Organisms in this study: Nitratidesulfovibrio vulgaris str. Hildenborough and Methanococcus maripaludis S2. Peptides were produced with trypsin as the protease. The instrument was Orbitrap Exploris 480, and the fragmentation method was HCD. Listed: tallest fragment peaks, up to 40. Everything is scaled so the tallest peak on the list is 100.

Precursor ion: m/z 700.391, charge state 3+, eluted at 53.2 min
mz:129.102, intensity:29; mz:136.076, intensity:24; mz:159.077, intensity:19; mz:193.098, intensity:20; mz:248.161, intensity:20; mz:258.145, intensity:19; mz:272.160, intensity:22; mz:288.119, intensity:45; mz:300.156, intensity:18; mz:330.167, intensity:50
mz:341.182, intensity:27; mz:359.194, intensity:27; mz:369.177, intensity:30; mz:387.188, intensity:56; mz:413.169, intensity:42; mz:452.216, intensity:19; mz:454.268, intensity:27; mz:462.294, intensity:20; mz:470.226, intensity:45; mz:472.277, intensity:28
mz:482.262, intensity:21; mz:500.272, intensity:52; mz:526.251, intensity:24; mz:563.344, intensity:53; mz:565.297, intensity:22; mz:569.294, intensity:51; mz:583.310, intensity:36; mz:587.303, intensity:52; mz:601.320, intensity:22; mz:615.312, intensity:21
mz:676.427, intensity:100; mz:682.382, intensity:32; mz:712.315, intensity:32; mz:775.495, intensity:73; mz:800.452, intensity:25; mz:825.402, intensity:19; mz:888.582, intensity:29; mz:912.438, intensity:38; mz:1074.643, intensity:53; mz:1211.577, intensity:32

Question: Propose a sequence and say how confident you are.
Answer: TGEVLPEGEIGELVITTLTK, almost certain

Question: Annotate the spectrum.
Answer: y2 = 248.161; y4 = 462.294; y5 = 563.344; y6 = 676.427; y7 = 775.495; y8 = 888.582; y10 = 1074.643; y15^2 = 800.452; b2 = 159.077; b3 = 288.119; b4 = 387.188; b5 = 500.272; b9 = 912.438; b12 = 1211.577; y1-18 = 129.102; b4-18 = 369.177; b5-18 = 482.262; a4 = 359.194; a5 = 472.277; int(GEI) = 300.156; int(PEGE) = 413.169; int(PEGEI) = 526.251

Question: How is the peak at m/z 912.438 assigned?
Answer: The peak at m/z 912.438 is b9: the first 9 residues (TGEVLPEGE), charge 1+.